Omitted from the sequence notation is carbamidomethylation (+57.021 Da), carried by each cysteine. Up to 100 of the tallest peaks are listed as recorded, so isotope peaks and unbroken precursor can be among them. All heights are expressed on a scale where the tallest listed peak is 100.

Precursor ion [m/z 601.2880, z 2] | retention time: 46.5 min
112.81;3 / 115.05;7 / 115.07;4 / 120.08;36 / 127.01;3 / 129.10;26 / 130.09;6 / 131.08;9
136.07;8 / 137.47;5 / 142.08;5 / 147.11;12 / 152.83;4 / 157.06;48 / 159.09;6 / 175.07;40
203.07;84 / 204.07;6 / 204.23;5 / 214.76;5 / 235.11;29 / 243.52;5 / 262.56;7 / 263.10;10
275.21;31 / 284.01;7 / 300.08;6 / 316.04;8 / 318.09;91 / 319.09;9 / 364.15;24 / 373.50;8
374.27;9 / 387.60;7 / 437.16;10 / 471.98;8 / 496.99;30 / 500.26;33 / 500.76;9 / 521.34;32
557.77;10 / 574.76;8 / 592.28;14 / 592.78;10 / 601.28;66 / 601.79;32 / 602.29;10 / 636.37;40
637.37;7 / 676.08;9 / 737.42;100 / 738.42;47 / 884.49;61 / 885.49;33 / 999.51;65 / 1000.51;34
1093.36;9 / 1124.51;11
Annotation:
  147.11 y1
  275.21 y2
  374.27 y3
  521.34 y4
  636.37 y5
  737.42 y6
  884.49 y7
  999.51 y8
  500.26 y8 2+
  557.77 y9 2+
  203.07 b2
  318.09 b3
  129.10 y1-H2O
  130.09 y1-NH3
  300.08 b3-H2O
  175.07 a2
  592.28 precursor-H2O 2+
  601.28 precursor 2+
  235.11 internal DF-CO
  263.10 internal DF
  120.08 Imm-F
  204.07 b2 M+1
  319.09 b3 M+1
  500.76 y8 2+ M+1
  592.78 precursor-H2O 2+ M+1
  601.79 precursor 2+ M+1
  602.29 precursor 2+ M+2
  637.37 y5 M+1
  738.42 y6 M+1
  885.49 y7 M+1
  1000.51 y8 M+1
Call: SDDFTDFVKK
Confidence: 0.99
Mods: none
Chemical formula: C54H80N12O19
Theoretical neutral mass: 1200.5663 Da
Share of listed intensity explained: 79%
Bonds covered: 9 of 9
Source protein: Serine/threonine-protein kinase 3 (STK3, Q13188)
Position in protein: 248-257

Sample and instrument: The biological material was derived from Homo sapiens. Fragmentation mode: HCD.